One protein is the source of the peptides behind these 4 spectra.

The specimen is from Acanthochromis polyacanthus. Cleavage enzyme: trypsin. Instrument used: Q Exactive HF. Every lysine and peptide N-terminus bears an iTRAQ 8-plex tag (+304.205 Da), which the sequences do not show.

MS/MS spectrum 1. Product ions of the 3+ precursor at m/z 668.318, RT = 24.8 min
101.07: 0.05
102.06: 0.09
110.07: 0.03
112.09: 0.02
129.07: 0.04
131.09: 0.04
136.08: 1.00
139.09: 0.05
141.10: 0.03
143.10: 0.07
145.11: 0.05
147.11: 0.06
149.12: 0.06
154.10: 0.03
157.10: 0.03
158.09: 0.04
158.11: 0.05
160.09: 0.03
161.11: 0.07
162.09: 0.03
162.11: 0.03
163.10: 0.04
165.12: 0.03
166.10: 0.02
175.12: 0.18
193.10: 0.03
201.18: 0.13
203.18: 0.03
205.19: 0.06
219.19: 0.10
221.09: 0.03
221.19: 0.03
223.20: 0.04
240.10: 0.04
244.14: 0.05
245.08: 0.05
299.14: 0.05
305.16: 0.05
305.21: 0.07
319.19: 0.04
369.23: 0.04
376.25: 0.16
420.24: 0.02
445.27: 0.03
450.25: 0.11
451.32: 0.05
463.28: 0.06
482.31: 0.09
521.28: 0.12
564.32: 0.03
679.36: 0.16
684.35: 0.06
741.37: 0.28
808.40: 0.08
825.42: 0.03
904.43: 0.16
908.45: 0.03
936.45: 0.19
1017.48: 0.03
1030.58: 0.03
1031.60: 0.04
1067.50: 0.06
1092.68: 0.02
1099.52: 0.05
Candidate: ASTDEQYYGYAGAFR (secure, 99%)
Matched peaks:
imm Q: 101.07
imm E: 102.06
imm R-NH3: 112.09
int(AG): 129.07
imm Y: 136.08
y1-NH3: 158.09
y1: 175.12
int(YG-CO): 193.10
int(YG): 221.09
int(DE): 245.08
y2-NH3: 305.16
cleaved tag: 305.21
b1: 376.25
b2-H2O: 445.27
y4: 450.25
b2: 463.28
y5: 521.28
b3: 564.32
b4: 679.36
y6: 684.35
y7: 741.37
b5: 808.40
y8: 904.43
b6: 936.45
y9: 1067.50
b7: 1099.52

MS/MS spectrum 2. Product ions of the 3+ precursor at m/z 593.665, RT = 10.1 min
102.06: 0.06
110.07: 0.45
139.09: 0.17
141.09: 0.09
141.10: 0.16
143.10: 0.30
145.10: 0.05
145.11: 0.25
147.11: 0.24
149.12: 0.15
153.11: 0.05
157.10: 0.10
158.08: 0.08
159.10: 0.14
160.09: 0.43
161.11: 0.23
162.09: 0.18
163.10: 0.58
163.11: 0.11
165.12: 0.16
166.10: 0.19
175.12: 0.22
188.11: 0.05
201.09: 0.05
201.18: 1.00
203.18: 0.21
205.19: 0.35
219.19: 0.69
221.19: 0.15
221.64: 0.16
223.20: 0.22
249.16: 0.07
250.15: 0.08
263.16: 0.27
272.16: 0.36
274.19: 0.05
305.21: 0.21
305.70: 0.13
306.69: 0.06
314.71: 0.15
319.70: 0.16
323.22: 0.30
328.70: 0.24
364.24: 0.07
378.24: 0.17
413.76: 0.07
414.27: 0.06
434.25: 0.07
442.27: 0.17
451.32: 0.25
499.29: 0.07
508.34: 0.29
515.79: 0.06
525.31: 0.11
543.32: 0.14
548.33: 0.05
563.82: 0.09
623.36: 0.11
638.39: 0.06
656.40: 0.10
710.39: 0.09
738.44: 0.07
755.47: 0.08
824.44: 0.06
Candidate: HTIVAENSDGK (secure, 99%)
Matched peaks:
imm E: 102.06
imm H: 110.07
b1(2+): 221.64
b2-H2O(2+): 263.16
b2(2+): 272.16
cleaved tag: 305.21
b3-H2O(2+): 319.70
b3(2+): 328.70
b4(2+): 378.24
b5(2+): 413.76
a1: 414.27
b1: 442.27
y1: 451.32
y2: 508.34
b2-H2O: 525.31
b2: 543.32
y3: 623.36
b3-H2O: 638.39
b3: 656.40
y4: 710.39
b4: 755.47
y5: 824.44

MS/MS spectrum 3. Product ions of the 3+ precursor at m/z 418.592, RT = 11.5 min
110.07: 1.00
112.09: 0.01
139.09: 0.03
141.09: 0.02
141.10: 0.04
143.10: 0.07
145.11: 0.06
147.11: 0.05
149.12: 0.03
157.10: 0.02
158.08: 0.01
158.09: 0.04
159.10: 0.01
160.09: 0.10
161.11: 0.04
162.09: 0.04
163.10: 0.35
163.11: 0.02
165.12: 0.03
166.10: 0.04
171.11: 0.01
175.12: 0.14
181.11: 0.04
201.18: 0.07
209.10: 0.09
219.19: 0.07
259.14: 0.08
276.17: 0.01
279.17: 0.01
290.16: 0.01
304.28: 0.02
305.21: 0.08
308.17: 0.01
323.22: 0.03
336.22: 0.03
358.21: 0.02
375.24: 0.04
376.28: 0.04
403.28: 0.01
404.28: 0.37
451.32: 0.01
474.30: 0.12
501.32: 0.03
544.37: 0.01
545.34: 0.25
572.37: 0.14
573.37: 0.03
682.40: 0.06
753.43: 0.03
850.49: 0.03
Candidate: VPAHAVVTR (secure, 99%)
Matched peaks:
imm H: 110.07
imm R-NH3: 112.09
y1-NH3: 158.09
int(AV): 171.11
y1: 175.12
int(AH-CO): 181.11
int(AH): 209.10
y2-NH3: 259.14
y2: 276.17
cleaved tag: 305.21
int(HAV): 308.17
y3-NH3: 358.21
y3: 375.24
a1: 376.28
b1: 404.28
y4: 474.30
a3: 544.37
y5: 545.34
b3: 572.37
y6: 682.40
y7: 753.43
y8: 850.49

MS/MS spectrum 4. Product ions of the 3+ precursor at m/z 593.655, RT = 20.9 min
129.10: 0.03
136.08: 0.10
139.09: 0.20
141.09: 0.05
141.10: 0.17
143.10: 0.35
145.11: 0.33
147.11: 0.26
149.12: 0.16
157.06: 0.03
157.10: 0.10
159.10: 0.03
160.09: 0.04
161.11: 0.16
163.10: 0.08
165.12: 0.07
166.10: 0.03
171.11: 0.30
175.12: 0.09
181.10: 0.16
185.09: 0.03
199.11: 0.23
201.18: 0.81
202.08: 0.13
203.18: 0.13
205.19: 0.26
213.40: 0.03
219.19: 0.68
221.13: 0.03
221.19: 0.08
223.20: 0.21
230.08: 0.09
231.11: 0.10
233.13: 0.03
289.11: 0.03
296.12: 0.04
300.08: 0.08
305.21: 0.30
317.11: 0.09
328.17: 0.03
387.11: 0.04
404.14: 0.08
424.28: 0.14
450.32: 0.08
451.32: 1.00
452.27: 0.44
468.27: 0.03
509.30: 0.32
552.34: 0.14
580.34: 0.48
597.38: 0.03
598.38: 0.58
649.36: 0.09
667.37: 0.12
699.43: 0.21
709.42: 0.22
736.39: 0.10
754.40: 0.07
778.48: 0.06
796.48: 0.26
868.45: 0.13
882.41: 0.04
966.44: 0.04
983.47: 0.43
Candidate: FGASSNDPTFK (secure, 99%)
Matched peaks:
int(PT-CO): 171.11
int(PT-H2O): 181.10
int(PT): 199.11
int(SN): 202.08
int(ND): 230.08
int(SSN): 289.11
cleaved tag: 305.21
int(SND): 317.11
int(SSND): 404.14
a1: 424.28
y1: 451.32
b2: 509.30
a3: 552.34
b3: 580.34
y2: 598.38
b4-H2O: 649.36
b4: 667.37
y3: 699.43
b5-H2O: 736.39
b5: 754.40
y4-H2O: 778.48
y4: 796.48
b6: 868.45
b7-NH3: 966.44
b7: 983.47

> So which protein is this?
Serotransferrin (A0A3Q1FJK2).

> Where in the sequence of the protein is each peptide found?
VPAHAVVTR (254-262), ASTDEQYYGYAGAFR (516-530), HTIVAENSDGK (544-554), FGASSNDPTFK (616-626).

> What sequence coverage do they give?
The coverage comes to 46 of 699 residues, or 7%.